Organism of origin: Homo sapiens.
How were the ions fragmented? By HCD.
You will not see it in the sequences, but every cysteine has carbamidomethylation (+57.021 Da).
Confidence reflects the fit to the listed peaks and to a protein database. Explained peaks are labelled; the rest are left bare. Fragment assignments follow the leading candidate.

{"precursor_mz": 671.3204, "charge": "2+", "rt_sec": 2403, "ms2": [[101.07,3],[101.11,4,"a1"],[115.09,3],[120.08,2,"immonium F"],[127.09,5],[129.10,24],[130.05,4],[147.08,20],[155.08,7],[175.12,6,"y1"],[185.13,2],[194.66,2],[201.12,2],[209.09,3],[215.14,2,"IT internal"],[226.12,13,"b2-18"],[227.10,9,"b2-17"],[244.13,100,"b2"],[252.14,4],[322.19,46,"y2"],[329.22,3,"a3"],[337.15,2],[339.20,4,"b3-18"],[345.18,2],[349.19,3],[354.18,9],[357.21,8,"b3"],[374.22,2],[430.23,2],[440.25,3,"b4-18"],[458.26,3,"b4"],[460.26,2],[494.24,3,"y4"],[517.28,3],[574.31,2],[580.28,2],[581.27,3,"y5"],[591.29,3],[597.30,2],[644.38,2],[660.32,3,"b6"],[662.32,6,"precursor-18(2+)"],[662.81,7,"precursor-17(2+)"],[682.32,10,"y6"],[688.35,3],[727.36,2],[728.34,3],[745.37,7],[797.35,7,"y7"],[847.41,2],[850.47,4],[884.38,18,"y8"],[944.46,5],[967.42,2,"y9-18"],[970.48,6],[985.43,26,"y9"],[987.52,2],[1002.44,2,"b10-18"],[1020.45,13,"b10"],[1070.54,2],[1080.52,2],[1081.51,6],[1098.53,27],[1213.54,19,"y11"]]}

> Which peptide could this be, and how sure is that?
{"KDITSDTSGDFR": "99%"}

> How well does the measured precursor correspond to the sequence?
Calculated m/z 671.3177 implies an error of +4.0 ppm.

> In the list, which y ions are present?
y1, y2, y4, y5, y6, y7, y8, y9 and y11.